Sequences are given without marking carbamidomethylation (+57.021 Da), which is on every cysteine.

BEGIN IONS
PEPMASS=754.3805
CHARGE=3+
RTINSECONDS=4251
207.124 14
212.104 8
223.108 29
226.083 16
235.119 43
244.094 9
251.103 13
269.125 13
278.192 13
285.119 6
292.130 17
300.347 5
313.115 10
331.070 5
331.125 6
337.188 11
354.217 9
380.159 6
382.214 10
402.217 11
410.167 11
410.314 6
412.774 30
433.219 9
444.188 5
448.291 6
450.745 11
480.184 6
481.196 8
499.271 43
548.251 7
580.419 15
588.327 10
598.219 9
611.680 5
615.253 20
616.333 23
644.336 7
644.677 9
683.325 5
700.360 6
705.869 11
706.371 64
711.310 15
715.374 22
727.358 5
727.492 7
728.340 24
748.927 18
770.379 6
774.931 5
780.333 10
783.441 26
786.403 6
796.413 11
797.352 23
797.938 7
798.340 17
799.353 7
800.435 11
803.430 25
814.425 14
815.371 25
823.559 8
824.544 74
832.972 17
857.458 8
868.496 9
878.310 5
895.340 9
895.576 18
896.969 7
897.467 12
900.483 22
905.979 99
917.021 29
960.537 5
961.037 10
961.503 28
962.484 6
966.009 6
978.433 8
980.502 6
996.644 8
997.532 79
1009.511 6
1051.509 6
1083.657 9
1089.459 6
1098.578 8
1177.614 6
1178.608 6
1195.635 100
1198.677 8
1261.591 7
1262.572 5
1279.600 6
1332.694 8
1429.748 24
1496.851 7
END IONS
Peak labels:
y2 +PR(+6.02) 278.192
y3 +K(+4.03) 410.314
y5 +GL 580.419
y6 +F 727.492
y7 +P 824.544
y7²⁺ 412.774
y8 +A 895.576
y8²⁺ 448.291
y10 +ST 1083.657
y14 1496.851
y14²⁺ 748.927
y18²⁺ 966.009
y19²⁺ +S 1009.511
b2 +EN 244.094
b3 +S 331.125
y15-H3PO4²⁺ 783.441
y16-H3PO4²⁺ 832.972
y17-H3PO4²⁺ 868.496
y18-H3PO4²⁺ 917.021
y19-H3PO4²⁺ 960.537
b2-H2O 226.083
b3-H2O 313.115
b4-H2O 410.167
y19-H3PO4²⁺ M+1 961.037
Call: ENSPAVS(+79.97)PTTNSTAPFGLK(+4.03)PR(+6.02) (99%)
Molecular formula: C88[13C]6H148[2H]4N27O35P
Calculated monoisotopic mass: 2260.1134 Da
Share of listed intensity explained: 23%
Bond coverage: 10 of 20
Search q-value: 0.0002
Protein's organism: Homo sapiens
Observed mass: 2260.120 Da
Residues the ladder does not order: E1-N2, P4-S7, P8-N11, S12-T13, G17-L18, P20-R21

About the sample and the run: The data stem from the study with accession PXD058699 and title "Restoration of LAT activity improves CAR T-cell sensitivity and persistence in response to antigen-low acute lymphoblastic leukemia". The sample material stems from Homo sapiens. Conditions of this sample: strain: Jurkat (CD22BBz CAR clone) co-incubated with NALM6; material: cells; time: 15 min co-incubation; extract: phosphopeptides (TiO2 and Fe-NTA enrichment); fraction: high pH fraction 11. Cleavage enzyme: trypsin. Fragmentation was carried out by HCD, with Q Exactive HF-X as the instrument.